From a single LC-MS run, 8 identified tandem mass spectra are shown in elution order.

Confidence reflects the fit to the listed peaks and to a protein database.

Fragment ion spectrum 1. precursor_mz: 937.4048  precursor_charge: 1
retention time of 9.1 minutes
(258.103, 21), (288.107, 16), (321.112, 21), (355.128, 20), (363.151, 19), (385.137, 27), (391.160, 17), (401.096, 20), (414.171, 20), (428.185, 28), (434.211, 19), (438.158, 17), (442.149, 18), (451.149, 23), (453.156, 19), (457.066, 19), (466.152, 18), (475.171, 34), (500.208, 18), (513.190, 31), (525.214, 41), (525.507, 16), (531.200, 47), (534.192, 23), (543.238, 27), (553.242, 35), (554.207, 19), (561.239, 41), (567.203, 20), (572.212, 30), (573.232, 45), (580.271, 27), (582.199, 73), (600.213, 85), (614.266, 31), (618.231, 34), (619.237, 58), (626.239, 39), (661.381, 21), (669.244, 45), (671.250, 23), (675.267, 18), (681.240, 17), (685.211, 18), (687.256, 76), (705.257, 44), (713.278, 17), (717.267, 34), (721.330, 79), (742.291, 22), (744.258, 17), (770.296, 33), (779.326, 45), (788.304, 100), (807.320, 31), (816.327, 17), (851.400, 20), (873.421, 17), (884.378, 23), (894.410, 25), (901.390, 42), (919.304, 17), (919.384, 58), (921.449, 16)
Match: SEAADGSSTL
Probability: 0.90
Mods: none
Explained intensity: 30%
Bond coverage: 4 of 9
Identified fragments:
(258.103, 21) n/a, (288.107, 16) n/a, (321.112, 21) n/a, (355.128, 20) n/a, (363.151, 19) n/a, (385.137, 27) n/a, (391.160, 17) n/a, (401.096, 20) n/a, (414.171, 20) n/a, (428.185, 28) n/a, (434.211, 19) n/a, (438.158, 17) n/a, (442.149, 18) n/a, (451.149, 23) n/a, (453.156, 19) n/a, (457.066, 19) n/a, (466.152, 18) n/a, (475.171, 34) n/a, (500.208, 18) n/a, (513.190, 31) b6-H2O, (525.214, 41) n/a, (525.507, 16) n/a, (531.200, 47) b6, (534.192, 23) n/a, (543.238, 27) n/a, (553.242, 35) n/a, (554.207, 19) n/a, (561.239, 41) y6-H2O, (567.203, 20) n/a, (572.212, 30) n/a, (573.232, 45) n/a, (580.271, 27) n/a, (582.199, 73) n/a, (600.213, 85) b7-H2O, (614.266, 31) n/a, (618.231, 34) b7, (619.237, 58) n/a, (626.239, 39) n/a, (661.381, 21) n/a, (669.244, 45) n/a, (671.250, 23) n/a, (675.267, 18) n/a, (681.240, 17) n/a, (685.211, 18) n/a, (687.256, 76) b8-H2O, (705.257, 44) b8, (713.278, 17) n/a, (717.267, 34) n/a, (721.330, 79) y8, (742.291, 22) n/a, (744.258, 17) n/a, (770.296, 33) n/a, (779.326, 45) n/a, (788.304, 100) b9-H2O, (807.320, 31) n/a, (816.327, 17) n/a, (851.400, 20) n/a, (873.421, 17) n/a, (884.378, 23) n/a, (894.410, 25) n/a, (901.390, 42) n/a, (919.304, 17) n/a, (919.384, 58) precursor-H2O, (921.449, 16) n/a

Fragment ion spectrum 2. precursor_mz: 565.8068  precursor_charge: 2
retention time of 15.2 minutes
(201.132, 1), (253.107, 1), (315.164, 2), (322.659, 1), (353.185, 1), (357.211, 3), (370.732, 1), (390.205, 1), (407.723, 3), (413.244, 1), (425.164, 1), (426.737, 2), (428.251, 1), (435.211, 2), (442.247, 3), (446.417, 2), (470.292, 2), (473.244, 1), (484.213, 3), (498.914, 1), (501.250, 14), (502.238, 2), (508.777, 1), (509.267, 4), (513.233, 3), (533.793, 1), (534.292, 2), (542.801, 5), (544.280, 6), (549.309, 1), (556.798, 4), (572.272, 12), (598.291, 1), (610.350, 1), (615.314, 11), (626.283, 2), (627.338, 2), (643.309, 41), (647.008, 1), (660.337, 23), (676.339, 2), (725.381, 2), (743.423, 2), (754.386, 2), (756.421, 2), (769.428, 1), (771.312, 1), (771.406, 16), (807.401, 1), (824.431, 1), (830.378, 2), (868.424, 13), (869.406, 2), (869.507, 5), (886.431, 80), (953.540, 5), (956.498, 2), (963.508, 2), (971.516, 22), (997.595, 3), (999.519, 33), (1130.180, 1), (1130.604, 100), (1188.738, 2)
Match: RESQAAKDLL
Probability: 0.99
Mods: none
Explained intensity: 79%
Bond coverage: 6 of 9
From protein: Sorting nexin-6 (SNX6, Q9UNH7)
Species: Homo sapiens
Identified fragments:
(201.132, 1) n/a, (253.107, 1) n/a, (315.164, 2) AKD internal, (322.659, 1) n/a, (353.185, 1) n/a, (357.211, 3) KDL internal, (370.732, 1) n/a, (390.205, 1) n/a, (407.723, 3) n/a, (413.244, 1) n/a, (425.164, 1) n/a, (426.737, 2) n/a, (428.251, 1) AKDL internal, (435.211, 2) b8-NH3++, (442.247, 3) n/a, (446.417, 2) n/a, (470.292, 2) y4-H2O, (473.244, 1) a4, (484.213, 3) b4-NH3, (498.914, 1) n/a, (501.250, 14) b4, (502.238, 2) n/a, (508.777, 1) n/a, (509.267, 4) n/a, (513.233, 3) n/a, (533.793, 1) n/a, (534.292, 2) n/a, (542.801, 5) n/a, (544.280, 6) a5, (549.309, 1) n/a, (556.798, 4) precursor-H2O++, (572.272, 12) b5, (598.291, 1) n/a, (610.350, 1) n/a, (615.314, 11) a6, (626.283, 2) b6-NH3, (627.338, 2) n/a, (643.309, 41) b6, (647.008, 1) n/a, (660.337, 23) n/a, (676.339, 2) n/a, (725.381, 2) n/a, (743.423, 2) n/a, (754.386, 2) b7-NH3, (756.421, 2) n/a, (769.428, 1) n/a, (771.312, 1) n/a, (771.406, 16) b7, (807.401, 1) n/a, (824.431, 1) n/a, (830.378, 2) n/a, (868.424, 13) b8-H2O, (869.406, 2) b8-NH3, (869.507, 5) n/a, (886.431, 80) b8, (953.540, 5) n/a, (956.498, 2) y9-H2O, (963.508, 2) n/a, (971.516, 22) a9, (997.595, 3) n/a, (999.519, 33) b9, (1130.180, 1) n/a, (1130.604, 100) precursor, (1188.738, 2) n/a

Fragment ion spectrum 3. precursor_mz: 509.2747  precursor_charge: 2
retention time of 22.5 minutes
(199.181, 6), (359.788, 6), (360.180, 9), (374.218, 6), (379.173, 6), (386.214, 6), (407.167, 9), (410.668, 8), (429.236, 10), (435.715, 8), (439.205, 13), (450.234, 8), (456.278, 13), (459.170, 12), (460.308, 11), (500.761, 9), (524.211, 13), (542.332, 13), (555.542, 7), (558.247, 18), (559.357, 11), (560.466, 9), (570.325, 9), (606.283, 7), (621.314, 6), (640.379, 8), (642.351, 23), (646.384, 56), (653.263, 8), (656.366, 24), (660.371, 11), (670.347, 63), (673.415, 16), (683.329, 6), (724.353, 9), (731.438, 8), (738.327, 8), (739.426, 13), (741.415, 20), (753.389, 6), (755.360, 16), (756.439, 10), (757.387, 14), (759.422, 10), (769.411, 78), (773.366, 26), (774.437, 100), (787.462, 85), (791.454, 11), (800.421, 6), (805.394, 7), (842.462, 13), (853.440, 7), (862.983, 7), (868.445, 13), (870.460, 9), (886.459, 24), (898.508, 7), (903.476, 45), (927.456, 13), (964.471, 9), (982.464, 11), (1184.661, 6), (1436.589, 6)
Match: TENNVKSLL
Probability: 0.99
Mods: none
Explained intensity: 24%
Bond coverage: 6 of 8
From protein: Armadillo repeat-containing protein 8 (ARMC8, Q8IUR7)
Species: Homo sapiens
Identified fragments:
(199.181, 6) n/a, (359.788, 6) n/a, (360.180, 9) n/a, (374.218, 6) n/a, (379.173, 6) n/a, (386.214, 6) n/a, (407.167, 9) n/a, (410.668, 8) n/a, (429.236, 10) NVKS internal, (435.715, 8) n/a, (439.205, 13) n/a, (450.234, 8) y8-NH3++, (456.278, 13) n/a, (459.170, 12) b4, (460.308, 11) y4, (500.761, 9) precursor-NH3++, (524.211, 13) n/a, (542.332, 13) n/a, (555.542, 7) n/a, (558.247, 18) b5, (559.357, 11) n/a, (560.466, 9) n/a, (570.325, 9) n/a, (606.283, 7) n/a, (621.314, 6) n/a, (640.379, 8) n/a, (642.351, 23) n/a, (646.384, 56) n/a, (653.263, 8) n/a, (656.366, 24) n/a, (660.371, 11) n/a, (670.347, 63) n/a, (673.415, 16) y6, (683.329, 6) n/a, (724.353, 9) n/a, (731.438, 8) n/a, (738.327, 8) n/a, (739.426, 13) n/a, (741.415, 20) n/a, (753.389, 6) n/a, (755.360, 16) b7-H2O, (756.439, 10) n/a, (757.387, 14) n/a, (759.422, 10) n/a, (769.411, 78) n/a, (773.366, 26) b7, (774.437, 100) n/a, (787.462, 85) y7, (791.454, 11) n/a, (800.421, 6) n/a, (805.394, 7) n/a, (842.462, 13) n/a, (853.440, 7) n/a, (862.983, 7) n/a, (868.445, 13) b8-H2O, (870.460, 9) n/a, (886.459, 24) b8, (898.508, 7) y8-H2O, (903.476, 45) n/a, (927.456, 13) n/a, (964.471, 9) n/a, (982.464, 11) n/a, (1184.661, 6) n/a, (1436.589, 6) n/a
Probable co-eluting peptide: IEQSTGIRL, charge 2, m/z 508.79; its peaks: y5 (559.36) | y6 (646.38) | y7 (774.44) | y8 (903.48)

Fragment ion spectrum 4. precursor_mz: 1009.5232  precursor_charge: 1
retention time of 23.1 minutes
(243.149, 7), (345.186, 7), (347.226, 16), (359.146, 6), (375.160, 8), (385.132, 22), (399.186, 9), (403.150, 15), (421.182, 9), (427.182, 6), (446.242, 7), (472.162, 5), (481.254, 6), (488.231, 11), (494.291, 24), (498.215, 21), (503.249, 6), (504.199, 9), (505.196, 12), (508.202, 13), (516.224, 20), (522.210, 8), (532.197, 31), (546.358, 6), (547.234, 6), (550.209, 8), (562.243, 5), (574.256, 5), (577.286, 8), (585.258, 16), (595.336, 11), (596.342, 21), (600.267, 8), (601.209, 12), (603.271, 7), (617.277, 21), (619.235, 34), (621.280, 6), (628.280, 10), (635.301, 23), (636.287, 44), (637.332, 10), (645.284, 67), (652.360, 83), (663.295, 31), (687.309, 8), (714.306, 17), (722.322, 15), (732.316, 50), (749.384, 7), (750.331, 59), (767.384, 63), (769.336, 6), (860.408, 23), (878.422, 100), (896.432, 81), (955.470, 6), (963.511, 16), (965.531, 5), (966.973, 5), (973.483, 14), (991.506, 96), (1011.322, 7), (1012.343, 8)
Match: IEDGTFSKL
Probability: 0.99
Mods: none
Explained intensity: 62%
Bond coverage: 8 of 8
From protein: Mimecan (OGN, P20774)
Species: Homo sapiens
Identified fragments:
(243.149, 7) n/a, (345.186, 7) n/a, (347.226, 16) y3, (359.146, 6) n/a, (375.160, 8) n/a, (385.132, 22) n/a, (399.186, 9) n/a, (403.150, 15) n/a, (421.182, 9) n/a, (427.182, 6) n/a, (446.242, 7) n/a, (472.162, 5) n/a, (481.254, 6) n/a, (488.231, 11) a5, (494.291, 24) y4, (498.215, 21) b5-H2O, (503.249, 6) n/a, (504.199, 9) n/a, (505.196, 12) n/a, (508.202, 13) n/a, (516.224, 20) b5, (522.210, 8) n/a, (532.197, 31) n/a, (546.358, 6) n/a, (547.234, 6) n/a, (550.209, 8) n/a, (562.243, 5) n/a, (574.256, 5) n/a, (577.286, 8) n/a, (585.258, 16) n/a, (595.336, 11) y5, (596.342, 21) n/a, (600.267, 8) n/a, (601.209, 12) n/a, (603.271, 7) n/a, (617.277, 21) n/a, (619.235, 34) n/a, (621.280, 6) n/a, (628.280, 10) n/a, (635.301, 23) a6, (636.287, 44) n/a, (637.332, 10) n/a, (645.284, 67) b6-H2O, (652.360, 83) y6, (663.295, 31) b6, (687.309, 8) n/a, (714.306, 17) n/a, (722.322, 15) a7, (732.316, 50) b7-H2O, (749.384, 7) y7-H2O, (750.331, 59) b7, (767.384, 63) y7, (769.336, 6) n/a, (860.408, 23) b8-H2O, (878.422, 100) b8, (896.432, 81) y8, (955.470, 6) n/a, (963.511, 16) n/a, (965.531, 5) n/a, (966.973, 5) n/a, (973.483, 14) n/a, (991.506, 96) precursor-H2O, (1011.322, 7) n/a, (1012.343, 8) n/a

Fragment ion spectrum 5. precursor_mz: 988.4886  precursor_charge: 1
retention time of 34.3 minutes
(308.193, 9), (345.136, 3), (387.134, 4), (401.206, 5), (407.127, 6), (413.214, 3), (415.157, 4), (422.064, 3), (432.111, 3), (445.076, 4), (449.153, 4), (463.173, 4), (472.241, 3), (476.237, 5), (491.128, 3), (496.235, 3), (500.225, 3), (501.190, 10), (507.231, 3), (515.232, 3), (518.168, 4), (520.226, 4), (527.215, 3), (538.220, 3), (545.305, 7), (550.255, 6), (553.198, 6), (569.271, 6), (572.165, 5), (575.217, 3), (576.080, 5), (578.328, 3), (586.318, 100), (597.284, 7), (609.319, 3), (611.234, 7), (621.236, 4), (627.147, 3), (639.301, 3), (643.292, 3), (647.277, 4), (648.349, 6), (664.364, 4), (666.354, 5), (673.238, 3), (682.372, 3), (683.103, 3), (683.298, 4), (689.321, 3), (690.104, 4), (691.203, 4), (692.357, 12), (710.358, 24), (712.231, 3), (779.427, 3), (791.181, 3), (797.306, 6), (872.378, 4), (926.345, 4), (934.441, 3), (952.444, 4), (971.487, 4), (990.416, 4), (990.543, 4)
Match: SVDTPPLPY
Probability: 0.98
Mods: none
Explained intensity: 42%
Bond coverage: 4 of 8
From protein: Mothers against decapentaplegic homolog 9 (SMAD9, O15198)
Species: Homo sapiens
Identified fragments:
(308.193, 9) PPL internal, (345.136, 3) n/a, (387.134, 4) n/a, (401.206, 5) n/a, (407.127, 6) n/a, (413.214, 3) n/a, (415.157, 4) n/a, (422.064, 3) n/a, (432.111, 3) n/a, (445.076, 4) n/a, (449.153, 4) n/a, (463.173, 4) n/a, (472.241, 3) a5, (476.237, 5) n/a, (491.128, 3) n/a, (496.235, 3) n/a, (500.225, 3) b5, (501.190, 10) n/a, (507.231, 3) n/a, (515.232, 3) n/a, (518.168, 4) n/a, (520.226, 4) n/a, (527.215, 3) n/a, (538.220, 3) n/a, (545.305, 7) n/a, (550.255, 6) n/a, (553.198, 6) n/a, (569.271, 6) n/a, (572.165, 5) n/a, (575.217, 3) n/a, (576.080, 5) n/a, (578.328, 3) n/a, (586.318, 100) y5, (597.284, 7) b6, (609.319, 3) n/a, (611.234, 7) n/a, (621.236, 4) n/a, (627.147, 3) n/a, (639.301, 3) n/a, (643.292, 3) n/a, (647.277, 4) n/a, (648.349, 6) n/a, (664.364, 4) n/a, (666.354, 5) n/a, (673.238, 3) n/a, (682.372, 3) a7, (683.103, 3) n/a, (683.298, 4) n/a, (689.321, 3) n/a, (690.104, 4) n/a, (691.203, 4) n/a, (692.357, 12) b7-H2O, (710.358, 24) b7, (712.231, 3) n/a, (779.427, 3) n/a, (791.181, 3) n/a, (797.306, 6) n/a, (872.378, 4) n/a, (926.345, 4) n/a, (934.441, 3) n/a, (952.444, 4) n/a, (971.487, 4) precursor-NH3, (990.416, 4) n/a, (990.543, 4) n/a

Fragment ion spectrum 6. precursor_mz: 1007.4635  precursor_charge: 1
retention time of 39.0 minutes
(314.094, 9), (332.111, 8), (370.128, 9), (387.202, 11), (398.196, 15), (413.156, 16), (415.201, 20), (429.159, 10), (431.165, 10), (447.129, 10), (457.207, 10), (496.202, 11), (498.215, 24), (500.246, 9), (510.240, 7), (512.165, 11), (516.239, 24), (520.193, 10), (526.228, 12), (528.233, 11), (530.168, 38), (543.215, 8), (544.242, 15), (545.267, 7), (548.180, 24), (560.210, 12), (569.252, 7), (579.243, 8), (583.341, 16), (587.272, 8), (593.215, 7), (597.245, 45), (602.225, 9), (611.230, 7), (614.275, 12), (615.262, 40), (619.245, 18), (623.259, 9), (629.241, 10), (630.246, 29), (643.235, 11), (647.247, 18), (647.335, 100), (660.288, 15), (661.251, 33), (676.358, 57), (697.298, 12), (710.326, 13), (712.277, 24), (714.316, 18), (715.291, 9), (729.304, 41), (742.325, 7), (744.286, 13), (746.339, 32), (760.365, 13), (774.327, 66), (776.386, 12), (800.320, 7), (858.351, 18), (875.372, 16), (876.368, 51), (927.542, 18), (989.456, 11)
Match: SEDPSVNFL
Probability: 0.99
Mods: none
Explained intensity: 28%
Bond coverage: 5 of 8
From protein: Sequestosome-1 (SQSTM1, Q13501)
Species: Homo sapiens
Identified fragments:
(314.094, 9) n/a, (332.111, 8) b3, (370.128, 9) n/a, (387.202, 11) n/a, (398.196, 15) PSVN internal, (413.156, 16) n/a, (415.201, 20) n/a, (429.159, 10) b4, (431.165, 10) n/a, (447.129, 10) n/a, (457.207, 10) n/a, (496.202, 11) n/a, (498.215, 24) n/a, (500.246, 9) n/a, (510.240, 7) n/a, (512.165, 11) n/a, (516.239, 24) n/a, (520.193, 10) n/a, (526.228, 12) n/a, (528.233, 11) n/a, (530.168, 38) n/a, (543.215, 8) n/a, (544.242, 15) n/a, (545.267, 7) PSVNF internal, (548.180, 24) n/a, (560.210, 12) n/a, (569.252, 7) n/a, (579.243, 8) n/a, (583.341, 16) n/a, (587.272, 8) a6, (593.215, 7) n/a, (597.245, 45) b6-H2O, (602.225, 9) n/a, (611.230, 7) n/a, (614.275, 12) n/a, (615.262, 40) b6, (619.245, 18) n/a, (623.259, 9) n/a, (629.241, 10) n/a, (630.246, 29) n/a, (643.235, 11) n/a, (647.247, 18) n/a, (647.335, 100) n/a, (660.288, 15) n/a, (661.251, 33) n/a, (676.358, 57) y6, (697.298, 12) n/a, (710.326, 13) n/a, (712.277, 24) b7-NH3, (714.316, 18) n/a, (715.291, 9) n/a, (729.304, 41) b7, (742.325, 7) n/a, (744.286, 13) n/a, (746.339, 32) n/a, (760.365, 13) n/a, (774.327, 66) n/a, (776.386, 12) n/a, (800.320, 7) n/a, (858.351, 18) b8-H2O, (875.372, 16) n/a, (876.368, 51) b8, (927.542, 18) n/a, (989.456, 11) precursor-H2O

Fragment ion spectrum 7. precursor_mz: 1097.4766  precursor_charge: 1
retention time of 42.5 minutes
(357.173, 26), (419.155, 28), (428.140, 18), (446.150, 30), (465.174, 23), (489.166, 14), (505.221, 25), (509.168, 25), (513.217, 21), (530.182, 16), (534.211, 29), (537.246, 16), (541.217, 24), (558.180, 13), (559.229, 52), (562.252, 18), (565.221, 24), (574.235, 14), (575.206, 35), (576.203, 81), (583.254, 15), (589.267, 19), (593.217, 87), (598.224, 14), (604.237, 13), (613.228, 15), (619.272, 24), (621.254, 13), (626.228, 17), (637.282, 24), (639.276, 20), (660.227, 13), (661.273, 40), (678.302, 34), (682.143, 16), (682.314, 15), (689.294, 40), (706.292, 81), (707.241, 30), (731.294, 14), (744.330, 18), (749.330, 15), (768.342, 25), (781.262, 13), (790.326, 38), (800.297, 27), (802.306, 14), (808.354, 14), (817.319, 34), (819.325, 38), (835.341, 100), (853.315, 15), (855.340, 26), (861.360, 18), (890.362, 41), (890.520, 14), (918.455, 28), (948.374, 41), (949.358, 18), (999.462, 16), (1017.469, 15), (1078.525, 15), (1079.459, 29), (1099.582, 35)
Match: LESNDFEML
Probability: 0.95
Mods: none
Explained intensity: 27%
Bond coverage: 4 of 8
From protein: WD repeat-containing protein 43 (WDR43, Q15061)
Species: Homo sapiens
Identified fragments:
(357.173, 26) n/a, (419.155, 28) n/a, (428.140, 18) n/a, (446.150, 30) ESND internal, (465.174, 23) n/a, (489.166, 14) n/a, (505.221, 25) n/a, (509.168, 25) n/a, (513.217, 21) n/a, (530.182, 16) n/a, (534.211, 29) n/a, (537.246, 16) n/a, (541.217, 24) b5-H2O, (558.180, 13) n/a, (559.229, 52) b5, (562.252, 18) n/a, (565.221, 24) n/a, (574.235, 14) n/a, (575.206, 35) n/a, (576.203, 81) n/a, (583.254, 15) n/a, (589.267, 19) n/a, (593.217, 87) n/a, (598.224, 14) n/a, (604.237, 13) n/a, (613.228, 15) n/a, (619.272, 24) n/a, (621.254, 13) n/a, (626.228, 17) n/a, (637.282, 24) n/a, (639.276, 20) n/a, (660.227, 13) n/a, (661.273, 40) n/a, (678.302, 34) a6, (682.143, 16) n/a, (682.314, 15) n/a, (689.294, 40) n/a, (706.292, 81) b6, (707.241, 30) n/a, (731.294, 14) n/a, (744.330, 18) n/a, (749.330, 15) n/a, (768.342, 25) n/a, (781.262, 13) n/a, (790.326, 38) n/a, (800.297, 27) n/a, (802.306, 14) n/a, (808.354, 14) n/a, (817.319, 34) b7-H2O, (819.325, 38) n/a, (835.341, 100) b7, (853.315, 15) n/a, (855.340, 26) y7, (861.360, 18) n/a, (890.362, 41) n/a, (890.520, 14) n/a, (918.455, 28) n/a, (948.374, 41) b8-H2O, (949.358, 18) b8-NH3, (999.462, 16) n/a, (1017.469, 15) n/a, (1078.525, 15) n/a, (1079.459, 29) precursor-H2O, (1099.582, 35) n/a

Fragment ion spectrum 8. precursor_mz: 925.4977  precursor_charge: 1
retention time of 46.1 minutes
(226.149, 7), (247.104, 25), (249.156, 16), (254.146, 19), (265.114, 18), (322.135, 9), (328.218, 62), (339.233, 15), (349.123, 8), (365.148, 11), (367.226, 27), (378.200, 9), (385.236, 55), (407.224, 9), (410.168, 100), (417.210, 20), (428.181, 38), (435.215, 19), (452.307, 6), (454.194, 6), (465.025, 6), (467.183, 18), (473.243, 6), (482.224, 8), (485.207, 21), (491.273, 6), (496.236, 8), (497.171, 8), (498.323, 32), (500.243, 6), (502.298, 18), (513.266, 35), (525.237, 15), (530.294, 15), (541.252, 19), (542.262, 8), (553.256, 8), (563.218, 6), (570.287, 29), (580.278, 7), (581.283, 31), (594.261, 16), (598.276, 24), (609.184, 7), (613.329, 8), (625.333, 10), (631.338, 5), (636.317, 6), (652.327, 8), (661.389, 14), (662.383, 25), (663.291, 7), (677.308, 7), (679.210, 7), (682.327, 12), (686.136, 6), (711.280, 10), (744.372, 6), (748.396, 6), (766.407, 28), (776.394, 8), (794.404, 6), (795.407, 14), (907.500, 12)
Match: YTYIGPVL
Probability: 0.99
Mods: none
Explained intensity: 46%
Bond coverage: 5 of 7
From protein: Unconventional myosin-Ic (MYO1C, O00159)
Species: Homo sapiens
Identified fragments:
(226.149, 7) n/a, (247.104, 25) n/a, (249.156, 16) n/a, (254.146, 19) GPV internal, (265.114, 18) b2, (322.135, 9) n/a, (328.218, 62) y3, (339.233, 15) n/a, (349.123, 8) n/a, (365.148, 11) n/a, (367.226, 27) y4-H2O, (378.200, 9) TYI internal, (385.236, 55) y4, (407.224, 9) n/a, (410.168, 100) n/a, (417.210, 20) n/a, (428.181, 38) b3, (435.215, 19) TYIG internal, (452.307, 6) n/a, (454.194, 6) n/a, (465.025, 6) n/a, (467.183, 18) n/a, (473.243, 6) n/a, (482.224, 8) n/a, (485.207, 21) n/a, (491.273, 6) n/a, (496.236, 8) n/a, (497.171, 8) n/a, (498.323, 32) y5, (500.243, 6) n/a, (502.298, 18) n/a, (513.266, 35) a4, (525.237, 15) n/a, (530.294, 15) n/a, (541.252, 19) b4, (542.262, 8) b4 13C, (553.256, 8) n/a, (563.218, 6) n/a, (570.287, 29) a5, (580.278, 7) b5-H2O, (581.283, 31) n/a, (594.261, 16) n/a, (598.276, 24) b5, (609.184, 7) n/a, (613.329, 8) n/a, (625.333, 10) n/a, (631.338, 5) n/a, (636.317, 6) n/a, (652.327, 8) n/a, (661.389, 14) y6, (662.383, 25) n/a, (663.291, 7) n/a, (677.308, 7) b6-H2O, (679.210, 7) n/a, (682.327, 12) n/a, (686.136, 6) n/a, (711.280, 10) n/a, (744.372, 6) n/a, (748.396, 6) n/a, (766.407, 28) a7, (776.394, 8) b7-H2O, (794.404, 6) b7, (795.407, 14) n/a, (907.500, 12) precursor-H2O

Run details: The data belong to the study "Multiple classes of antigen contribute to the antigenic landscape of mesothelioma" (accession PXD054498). The sample is from Homo sapiens. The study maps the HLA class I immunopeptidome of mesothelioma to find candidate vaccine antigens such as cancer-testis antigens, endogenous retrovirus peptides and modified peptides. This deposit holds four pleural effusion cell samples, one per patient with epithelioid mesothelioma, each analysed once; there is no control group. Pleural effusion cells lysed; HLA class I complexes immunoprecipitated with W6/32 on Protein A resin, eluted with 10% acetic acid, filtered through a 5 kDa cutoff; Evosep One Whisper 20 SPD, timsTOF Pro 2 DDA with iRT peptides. Sample conditions: material: pleural effusion cells; clinical group: epithelioid malignant pleural mesothelioma; extract: HLA class I peptides (W6/32 immunoprecipitation). Digestion protocol: none (no protease). Data acquired on Bruker Daltonics timsTOF series.